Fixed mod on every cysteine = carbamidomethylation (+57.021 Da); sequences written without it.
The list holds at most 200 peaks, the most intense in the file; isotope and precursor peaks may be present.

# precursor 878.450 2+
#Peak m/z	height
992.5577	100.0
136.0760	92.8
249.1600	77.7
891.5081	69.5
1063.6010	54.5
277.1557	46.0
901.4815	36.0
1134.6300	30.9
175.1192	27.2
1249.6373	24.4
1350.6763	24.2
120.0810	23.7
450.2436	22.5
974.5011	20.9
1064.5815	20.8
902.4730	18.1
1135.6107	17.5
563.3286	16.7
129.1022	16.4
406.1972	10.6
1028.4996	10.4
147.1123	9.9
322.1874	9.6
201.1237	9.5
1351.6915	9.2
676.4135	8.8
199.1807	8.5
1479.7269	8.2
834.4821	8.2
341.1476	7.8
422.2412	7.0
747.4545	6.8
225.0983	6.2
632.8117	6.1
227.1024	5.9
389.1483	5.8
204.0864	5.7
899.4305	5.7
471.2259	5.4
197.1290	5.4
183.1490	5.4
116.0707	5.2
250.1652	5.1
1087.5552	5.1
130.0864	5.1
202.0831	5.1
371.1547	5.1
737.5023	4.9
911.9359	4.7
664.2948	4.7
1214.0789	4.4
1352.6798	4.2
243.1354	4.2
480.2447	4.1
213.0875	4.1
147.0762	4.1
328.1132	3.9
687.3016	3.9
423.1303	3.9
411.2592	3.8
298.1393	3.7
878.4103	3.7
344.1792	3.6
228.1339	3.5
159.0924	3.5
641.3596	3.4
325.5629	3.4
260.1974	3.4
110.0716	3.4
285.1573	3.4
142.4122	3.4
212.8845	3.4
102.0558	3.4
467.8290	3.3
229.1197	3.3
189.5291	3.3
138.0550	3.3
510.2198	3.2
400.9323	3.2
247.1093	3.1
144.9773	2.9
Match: YLETDAATGSAILQFR (high, 99%)
PTMs: none; Formula: C78H122N20O26; Monoisotopic mass: 1754.8839 Da; Bonds covered: 14 of 15; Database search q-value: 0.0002; Source protein: ATP-dependent RNA helicase, putative (Tb04.1D20.850, Q57XZ3); Protein's organism: Trypanosoma brucei; Observed mass: 1754.885 Da; Residues the ladder does not order: Y1-L2
Fragment assignments:
y1 175.1192
y2 322.1874
y3 450.2436
y4 563.3286
y5 676.4135
y6 747.4545
y7 834.4821
y8 891.5081
y9 992.5577
y10 1063.6010
y11 1134.6300
y12 1249.6373
y13 1350.6763
y14 1479.7269
b2 277.1557
b3 406.1972
a2 249.1600
LE internal 243.1354
LET internal 344.1792
imm. E 102.0558
imm. F 120.0810
imm. Y 136.0760
a2+i 250.1652

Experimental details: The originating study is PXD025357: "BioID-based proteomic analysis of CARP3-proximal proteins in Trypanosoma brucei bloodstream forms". Source organism: Trypanosoma brucei. Recorded for this sample: material: cells; time: bloodstream form. Digested with trypsin. Run on Q Exactive. Note that fragments of known charge are reported as if singly charged.